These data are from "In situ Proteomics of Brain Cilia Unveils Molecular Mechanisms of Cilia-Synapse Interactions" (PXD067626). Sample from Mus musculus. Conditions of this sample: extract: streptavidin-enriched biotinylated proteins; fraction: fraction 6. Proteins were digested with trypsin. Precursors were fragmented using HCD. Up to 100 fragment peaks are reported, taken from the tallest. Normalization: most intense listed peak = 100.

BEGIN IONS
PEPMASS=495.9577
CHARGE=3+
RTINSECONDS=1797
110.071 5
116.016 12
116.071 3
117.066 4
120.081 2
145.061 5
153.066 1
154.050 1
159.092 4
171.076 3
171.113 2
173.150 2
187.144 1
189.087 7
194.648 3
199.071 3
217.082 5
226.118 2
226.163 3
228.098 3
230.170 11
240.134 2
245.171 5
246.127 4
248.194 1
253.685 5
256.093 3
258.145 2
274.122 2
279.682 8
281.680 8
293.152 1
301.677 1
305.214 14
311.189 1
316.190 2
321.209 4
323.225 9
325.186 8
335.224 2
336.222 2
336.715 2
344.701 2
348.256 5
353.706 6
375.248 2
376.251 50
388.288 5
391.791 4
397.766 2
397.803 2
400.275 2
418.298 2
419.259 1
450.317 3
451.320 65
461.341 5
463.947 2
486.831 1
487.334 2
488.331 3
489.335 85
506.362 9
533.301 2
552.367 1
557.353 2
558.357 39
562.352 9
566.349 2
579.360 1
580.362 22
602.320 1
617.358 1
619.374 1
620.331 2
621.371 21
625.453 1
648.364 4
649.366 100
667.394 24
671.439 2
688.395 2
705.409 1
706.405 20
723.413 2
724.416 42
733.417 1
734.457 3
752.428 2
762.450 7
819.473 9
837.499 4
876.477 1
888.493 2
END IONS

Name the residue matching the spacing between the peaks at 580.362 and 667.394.
Taking the difference yields 87.032, in agreement with serine (S), residue mass 87.032.

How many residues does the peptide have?
Number of residues: 8.

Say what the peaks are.
| m/z | ion |
|---|---|
| 451.32 | y1 +K[TMTpro] |
| 226.16 | y1 2+ |
| 580.36 | y2 +E |
| 667.39 | y3 +S |
| 724.42 | y4 +G |
| 837.50 | y5 +I |
| 376.25 | b1 +[TMTpro]-A |
| 489.34 | b2 +L |
| 649.37 | b3 +C[Carbamidomethyl] |
| 762.45 | b4 +I |
| 819.47 | b5 +G |
| 562.35 | y2-H2O |
| 281.68 | y2-H2O 2+ |
| 706.41 | y4-H2O |
| 353.71 | y4-H2O 2+ |
| 888.49 | b6-H2O |
| 348.26 | a1 |
| 461.34 | a2 |
| 621.37 | a3 |
| 734.46 | a4 |
| 117.07 | internal GS-CO |
| 145.06 | internal GS |
| 171.11 | internal IG |
| 189.09 | internal SE-CO |
| 199.07 | internal SE-H2O |
| 217.08 | internal SE |
| 240.13 | internal IGS-H2O |
| 246.13 | internal LC[Carbamidomethyl]-CO |
| 258.15 | internal IGS |
| 274.12 | internal LC[Carbamidomethyl] |
| 305.21 | intact tag |

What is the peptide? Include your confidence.
[TMTpro]-ALC[Carbamidomethyl]IGSEK[TMTpro], confident, 99%